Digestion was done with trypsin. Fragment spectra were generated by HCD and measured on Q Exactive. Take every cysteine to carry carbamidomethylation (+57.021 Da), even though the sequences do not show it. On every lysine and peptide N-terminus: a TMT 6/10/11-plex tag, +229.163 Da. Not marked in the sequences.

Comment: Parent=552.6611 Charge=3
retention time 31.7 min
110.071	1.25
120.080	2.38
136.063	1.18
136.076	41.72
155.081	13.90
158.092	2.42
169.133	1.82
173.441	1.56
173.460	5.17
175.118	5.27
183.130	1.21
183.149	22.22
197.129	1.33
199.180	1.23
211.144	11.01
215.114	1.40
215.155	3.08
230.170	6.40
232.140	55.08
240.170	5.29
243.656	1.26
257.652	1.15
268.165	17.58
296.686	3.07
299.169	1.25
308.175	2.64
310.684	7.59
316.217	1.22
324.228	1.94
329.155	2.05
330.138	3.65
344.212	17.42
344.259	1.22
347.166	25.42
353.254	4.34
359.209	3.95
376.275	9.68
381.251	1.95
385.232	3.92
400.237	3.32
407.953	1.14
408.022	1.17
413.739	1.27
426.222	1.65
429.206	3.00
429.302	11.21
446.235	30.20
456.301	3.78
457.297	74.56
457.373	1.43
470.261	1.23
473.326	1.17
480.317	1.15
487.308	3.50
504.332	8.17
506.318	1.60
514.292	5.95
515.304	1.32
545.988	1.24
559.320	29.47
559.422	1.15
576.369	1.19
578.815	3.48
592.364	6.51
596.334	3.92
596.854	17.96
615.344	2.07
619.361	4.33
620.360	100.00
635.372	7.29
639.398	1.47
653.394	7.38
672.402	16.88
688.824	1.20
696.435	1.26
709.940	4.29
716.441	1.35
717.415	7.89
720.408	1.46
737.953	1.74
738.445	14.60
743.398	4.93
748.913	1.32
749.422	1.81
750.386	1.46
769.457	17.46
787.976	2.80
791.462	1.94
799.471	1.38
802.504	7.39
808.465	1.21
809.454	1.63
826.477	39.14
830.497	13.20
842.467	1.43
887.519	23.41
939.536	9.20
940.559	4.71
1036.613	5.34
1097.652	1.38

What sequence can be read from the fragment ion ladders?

Precursor neutral mass is 1654.961 Da (m/z 552.6611, charge state 3+).

Take water plus a proton (19.018) as the start and read the y series from the C-terminus:
y1 175.118: +156.100 = R
y2 232.140: +57.022 = G
y3 347.166: +115.026 = tentatively D
y4 446.235: +99.069 = V
y5 559.320: +113.085 = L/I
y6 672.402: +113.082 = L/I
y7 769.457: +97.055 = P
y8 826.477: +57.020 = G
y10 1036.613: +210.136 = possibly L/I + P
Difference between MH+ and the last y ion: 619.36 = an unread stretch

b ladder as read from the N-terminus, with a proton (1.007) as the base:
b1 344.212: +343.205 = N with the terminal +229.16
b2 457.297: +113.085 = L/I
b3 620.360: +163.063 = Y
b4 717.415: +97.055 = P
b5 830.497: +113.082 = L/I
b6 887.519: +57.022 = G
b8 1097.652: +210.133 = possibly L/I + P

Result: NLYPLGPLLV[gap 115.026]GR, incomplete where a mass is shown. Any L could be I.

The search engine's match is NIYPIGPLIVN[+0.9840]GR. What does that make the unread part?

115.026 = N[+0.9840] (calculated 115.027)
The peptide's calculated mass is 1654.961 Da.

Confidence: very high
Fragment ions: b3 = 620.36, b2 = 457.30, y2 = 232.14, immonium Y = 136.08, y8 = 826.48, y4 = 446.24, y5 = 559.32, y3 = 347.17, b6 = 887.52, internal PI-CO = 183.15, internal PIG = 268.17, y7 = 769.46, b1 = 344.21, y6 = 672.40, internal GP = 155.08, b5 = 830.50, a2 = 429.30, internal PI = 211.14, b4 = 717.42, a5 = 802.50, a3 = 592.36, tag ion = 230.17, y10 = 1036.61, y1 = 175.12, y7++ = 385.23, y3-NH3 = 330.14, y4-NH3 = 429.21, y1-NH3 = 158.09, y3-H2O = 329.16, internal IGPL = 381.25, internal PLI = 324.23, y8-NH3 = 809.45, y2-NH3 = 215.11, b8 = 1097.65, y8++ = 413.74, a1 = 316.22